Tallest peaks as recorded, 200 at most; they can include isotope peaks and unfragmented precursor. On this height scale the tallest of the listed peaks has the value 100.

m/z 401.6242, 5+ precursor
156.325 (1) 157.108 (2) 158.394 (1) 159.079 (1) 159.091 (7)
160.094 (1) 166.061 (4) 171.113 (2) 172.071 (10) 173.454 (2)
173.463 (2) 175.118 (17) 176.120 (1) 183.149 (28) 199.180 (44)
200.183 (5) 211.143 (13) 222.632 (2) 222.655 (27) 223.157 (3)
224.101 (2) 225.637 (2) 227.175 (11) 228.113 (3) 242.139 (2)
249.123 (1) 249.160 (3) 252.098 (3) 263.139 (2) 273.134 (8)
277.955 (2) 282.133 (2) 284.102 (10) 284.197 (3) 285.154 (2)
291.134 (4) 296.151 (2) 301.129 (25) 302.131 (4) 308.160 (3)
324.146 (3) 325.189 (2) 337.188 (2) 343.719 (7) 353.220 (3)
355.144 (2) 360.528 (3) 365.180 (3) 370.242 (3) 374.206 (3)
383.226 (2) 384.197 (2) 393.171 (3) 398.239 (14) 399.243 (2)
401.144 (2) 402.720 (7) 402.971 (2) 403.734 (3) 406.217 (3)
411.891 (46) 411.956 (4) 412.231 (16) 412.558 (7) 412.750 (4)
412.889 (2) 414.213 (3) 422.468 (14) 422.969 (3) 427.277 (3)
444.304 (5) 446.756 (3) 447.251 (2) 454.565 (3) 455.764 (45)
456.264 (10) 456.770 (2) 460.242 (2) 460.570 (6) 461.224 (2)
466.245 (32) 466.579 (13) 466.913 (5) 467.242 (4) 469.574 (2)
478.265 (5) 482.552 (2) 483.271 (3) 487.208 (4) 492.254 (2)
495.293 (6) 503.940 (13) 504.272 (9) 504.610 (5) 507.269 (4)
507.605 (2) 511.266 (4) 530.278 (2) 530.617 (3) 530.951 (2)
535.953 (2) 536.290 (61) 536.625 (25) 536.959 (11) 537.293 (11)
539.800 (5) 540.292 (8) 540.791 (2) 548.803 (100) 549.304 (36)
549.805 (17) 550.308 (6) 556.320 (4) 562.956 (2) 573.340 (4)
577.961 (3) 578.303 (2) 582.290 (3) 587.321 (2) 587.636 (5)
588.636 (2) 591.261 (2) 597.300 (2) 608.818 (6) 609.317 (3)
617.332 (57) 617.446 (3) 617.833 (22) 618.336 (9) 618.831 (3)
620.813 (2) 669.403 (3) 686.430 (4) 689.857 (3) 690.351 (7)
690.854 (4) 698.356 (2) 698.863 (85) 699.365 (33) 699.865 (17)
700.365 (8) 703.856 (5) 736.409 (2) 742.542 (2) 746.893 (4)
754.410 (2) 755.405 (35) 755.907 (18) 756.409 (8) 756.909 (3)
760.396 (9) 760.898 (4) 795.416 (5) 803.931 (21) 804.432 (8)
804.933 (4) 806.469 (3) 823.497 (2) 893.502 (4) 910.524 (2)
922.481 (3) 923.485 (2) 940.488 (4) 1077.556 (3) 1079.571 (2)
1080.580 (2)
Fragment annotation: 157.11 y1-H2O; 159.09 imm(W); 160.09 imm(W) iso1; 171.11 internal IG; 172.07 internal GN; 175.12 y1; 176.12 y1 iso1; 183.15 internal PL-CO; 199.18 a2; 200.18 a2 iso1; 211.14 internal PL; 222.66 y3++; 223.16 y3++ iso1; 227.18 b2; 273.13 internal YH-CO; 284.20 b3; 285.15 internal IGN; 296.15 internal HW-CO; 301.13 internal YH; 302.13 internal YH iso1; 324.15 internal HW; 325.19 internal NPL; 343.72 y5++; 370.24 a4; 374.21 internal PLY; 398.24 b4; 399.24 b4 iso1; 403.73 y6-NH3++; 411.89 y9+++; 414.21 internal LYH; 427.28 y3-NH3; 444.30 y3; 446.76 y7-H2O++; 447.25 y7-NH3++; 455.76 y7++; 456.26 y7++ iso1; 456.77 y7++ iso2; 466.25 y10+++; 466.58 y10+++ iso1; 466.91 y10+++ iso2; 478.27 b5-NH3; 487.21 internal YHW; 495.29 b5; 503.94 y11+++; 504.27 y11+++ iso1; 504.61 y11+++ iso2; 511.27 internal PLYH; 536.29 y12+++; 536.63 y12+++ iso1; 536.96 y12+++ iso2; 537.29 y12+++ iso3; 539.80 y8-H2O++; 540.29 y8-NH3++; 540.79 y8-NH3++ iso1; 548.80 y8++; 549.30 y8++ iso1; 549.81 y8++ iso2; 550.31 y8++ iso3; 556.32 y4-NH3; 573.34 y4; 608.82 y9-NH3++; 609.32 y9-NH3++ iso1; 617.33 y9++; 617.83 y9++ iso1; 618.34 y9++ iso2; 669.40 y5-NH3; 686.43 y5; 689.86 y10-H2O++; 690.35 y10-NH3++; 690.85 y10-NH3++ iso1; 698.86 y10++; 699.37 y10++ iso1; 699.87 y10++ iso2; 700.37 y10++ iso3; 746.89 y11-NH3++; 754.41 b7-NH3; 755.41 y11++; 755.91 y11++ iso1; 756.41 y11++ iso2; 756.91 y11++ iso3; 795.42 y12-NH3++; 803.93 y12++; 804.43 y12++ iso1; 804.93 y12++ iso2; 806.47 y6-NH3; 893.50 y7-NH3; 910.52 y7; 1077.56 b9-NH3; 1079.57 y8-NH3; 1080.58 y8-NH3 iso1
ID: LIGNPLYHWSHLELRR
Conf.: confident
Modified residues: none | Precursor mass error: -0.4 ppm | Matched intensity: 82% | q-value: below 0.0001

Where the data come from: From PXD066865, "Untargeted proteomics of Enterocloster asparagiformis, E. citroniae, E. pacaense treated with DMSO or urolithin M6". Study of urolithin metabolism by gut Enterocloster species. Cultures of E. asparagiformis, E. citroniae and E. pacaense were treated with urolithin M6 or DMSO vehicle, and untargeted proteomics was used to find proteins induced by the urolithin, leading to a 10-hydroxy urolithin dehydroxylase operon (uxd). Sample conditions: material: cell lysate; treatment: vehicle (DMSO); time: 4 h. Protease used: trypsin. Instrument for these spectra: Orbitrap Fusion.